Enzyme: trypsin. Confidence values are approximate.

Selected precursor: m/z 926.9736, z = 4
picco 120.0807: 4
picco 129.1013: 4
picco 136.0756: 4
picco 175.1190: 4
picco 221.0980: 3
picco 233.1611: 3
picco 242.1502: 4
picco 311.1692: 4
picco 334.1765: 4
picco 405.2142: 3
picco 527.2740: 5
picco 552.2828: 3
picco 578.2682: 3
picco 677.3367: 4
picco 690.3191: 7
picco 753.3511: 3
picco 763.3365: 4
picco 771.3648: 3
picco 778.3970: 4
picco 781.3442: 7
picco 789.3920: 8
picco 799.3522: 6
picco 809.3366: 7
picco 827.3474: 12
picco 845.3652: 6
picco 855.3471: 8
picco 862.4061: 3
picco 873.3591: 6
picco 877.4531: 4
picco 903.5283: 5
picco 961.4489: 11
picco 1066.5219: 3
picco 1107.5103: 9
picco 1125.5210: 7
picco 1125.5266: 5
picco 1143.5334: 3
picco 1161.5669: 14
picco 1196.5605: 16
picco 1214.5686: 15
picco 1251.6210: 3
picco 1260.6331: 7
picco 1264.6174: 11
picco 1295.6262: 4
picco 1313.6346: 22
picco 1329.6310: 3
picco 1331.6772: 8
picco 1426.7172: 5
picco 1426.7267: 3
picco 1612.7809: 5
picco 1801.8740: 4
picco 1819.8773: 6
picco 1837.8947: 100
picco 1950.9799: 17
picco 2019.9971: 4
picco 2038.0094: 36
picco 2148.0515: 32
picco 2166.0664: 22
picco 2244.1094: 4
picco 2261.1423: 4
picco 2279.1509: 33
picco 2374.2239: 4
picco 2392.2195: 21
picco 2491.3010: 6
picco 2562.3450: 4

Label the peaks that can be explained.
175.1190 y1 | 527.2740 y5 | 789.3920 y7 | 961.4489 y9 | 1161.5669 y11 | 1260.6331 y12 | 1331.6772 y13 | 1612.7809 y16 | 1837.8947 y18 | 1950.9799 y19 | 2038.0094 y20 | 2166.0664 y21 | 2279.1509 y22 | 2392.2195 y23 | 2491.3010 y24 | 2562.3450 y25 | 334.1765 b3 | 405.2142 b4 | 552.2828 b5 | 1143.5334 b12 | 1214.5686 b13 | 1313.6346 b14 | 1426.7172 b15 | 2374.2239 b24 | 862.4061 y17-NH3^2 | 1819.8773 y18-H2O | 2019.9971 y20-H2O | 2148.0515 y21-H2O | 2261.1423 y22-H2O | 1125.5210 b12-H2O | 1196.5605 b13-H2O | 1295.6262 b14-H2O | 242.1502 internal LQ | 578.2682 internal PQGSHA | 120.0807 immonium F | 136.0756 immonium Y

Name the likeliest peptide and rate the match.
  YGLAFSSGSATTAVILQSLPQGSHAVSIGDVYGGTHR - confident, 99%

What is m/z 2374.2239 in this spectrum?
The ion observed at m/z 2374.2239 is b24. It represents the first 24 residues (YGLAFSSGSATTAVILQSLPQGSH), charge 1+.

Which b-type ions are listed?
b3, b4, b5, b12, b13, b14, b15 and b24.

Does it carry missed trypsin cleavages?
None.

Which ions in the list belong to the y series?
y1, y5, y7, y9, y11, y12, y13, y16, y18, y19, y20, y21, y22, y23, y24 and y25.